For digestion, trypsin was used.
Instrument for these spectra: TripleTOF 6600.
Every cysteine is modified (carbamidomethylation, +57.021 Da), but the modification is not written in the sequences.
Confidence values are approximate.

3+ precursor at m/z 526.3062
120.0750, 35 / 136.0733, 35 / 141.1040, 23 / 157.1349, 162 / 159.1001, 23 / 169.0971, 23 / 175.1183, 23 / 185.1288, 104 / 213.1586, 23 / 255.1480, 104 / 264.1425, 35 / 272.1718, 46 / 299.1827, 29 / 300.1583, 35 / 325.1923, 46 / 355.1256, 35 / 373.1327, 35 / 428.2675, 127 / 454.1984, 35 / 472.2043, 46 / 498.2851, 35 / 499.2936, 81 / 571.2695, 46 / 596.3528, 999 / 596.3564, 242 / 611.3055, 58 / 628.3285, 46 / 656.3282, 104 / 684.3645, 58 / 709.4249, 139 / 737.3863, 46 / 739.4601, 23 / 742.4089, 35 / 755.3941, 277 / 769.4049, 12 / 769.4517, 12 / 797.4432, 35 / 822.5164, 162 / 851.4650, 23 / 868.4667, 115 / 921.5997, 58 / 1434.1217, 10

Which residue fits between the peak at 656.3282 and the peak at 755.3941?
Spacing 99.0659 -> valine (V), residue mass 99.0684.

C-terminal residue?
R = arginine.

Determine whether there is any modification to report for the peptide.
Nope.

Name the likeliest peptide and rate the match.
1. ALEGADVVIIPAGVPR (confidence 99%)

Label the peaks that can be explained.
y1 = 175.12, y2 = 272.17, y4 = 428.27, y5 = 499.29, y6 = 596.35, y7 = 709.42, y8 = 822.52, y9 = 921.60, b2 = 185.13, b7 = 656.33, b8 = 755.39, b9 = 868.47, y2-NH3 = 255.15, b8-H2O = 737.39, a2 = 157.13, a7 = 628.33, internal-PA-CO = 141.10, internal-PA = 169.10, internal-VI = 213.16, internal-LEG = 300.16, internal-EGAD = 373.13

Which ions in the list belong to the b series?
b2, b7, b8 and b9.

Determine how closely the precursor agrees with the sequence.
Expected m/z 526.3068; deviation -1.1 ppm.

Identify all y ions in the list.
y1, y2, y4, y5, y6, y7, y8 and y9.